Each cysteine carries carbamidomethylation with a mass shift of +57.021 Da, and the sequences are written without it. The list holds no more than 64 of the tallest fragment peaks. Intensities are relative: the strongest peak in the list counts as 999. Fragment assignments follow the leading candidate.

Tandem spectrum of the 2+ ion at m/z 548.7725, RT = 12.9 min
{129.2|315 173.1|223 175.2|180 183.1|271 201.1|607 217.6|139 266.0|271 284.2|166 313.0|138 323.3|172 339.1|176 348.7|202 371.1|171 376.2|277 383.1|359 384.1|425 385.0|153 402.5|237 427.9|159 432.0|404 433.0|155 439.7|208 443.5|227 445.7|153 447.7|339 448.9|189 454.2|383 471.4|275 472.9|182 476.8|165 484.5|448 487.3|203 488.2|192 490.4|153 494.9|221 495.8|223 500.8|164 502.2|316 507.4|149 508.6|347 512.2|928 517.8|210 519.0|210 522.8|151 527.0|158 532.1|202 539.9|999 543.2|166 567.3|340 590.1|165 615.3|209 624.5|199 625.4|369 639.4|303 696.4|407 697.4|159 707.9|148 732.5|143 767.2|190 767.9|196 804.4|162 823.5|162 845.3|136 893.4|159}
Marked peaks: a2 at 173.1; y1 at 175.2; b2-H2O at 183.1; b2 at 201.1; y6++ at 348.7; y3 or b4-H2O at 383.1; b5-H2O at 454.2; y9++ at 484.5; y4 at 512.2; precursor-H2O++ at 539.9; b6-H2O at 567.3; y5 at 625.4; y6 at 696.4; y6 isotope at 697.4
Sequence: EAEAAIEHAR (firm)
PTMs: none
Chemical formula: C45H73N15O17
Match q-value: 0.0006
Order taken from the database: E3-A4, E7-A9

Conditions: The sample derives from Methylorubrum extorquens PA1. The study examines how rare-earth elements such as La3+ regulate methanol dehydrogenases and other proteins in the phyllosphere bacterium Methylobacterium extorquens PA1. Proteomes of bacteria recovered from Arabidopsis thaliana leaves (in planta) were compared with those of bacteria grown on plates, and La3+-regulated proteins were identified in defined media. Protease for the digest: trypsin. The mass spectrometer used was Orbitrap Fusion, with HCD as the fragmentation method. Expect fragment mass errors of up to 0.5 m/z.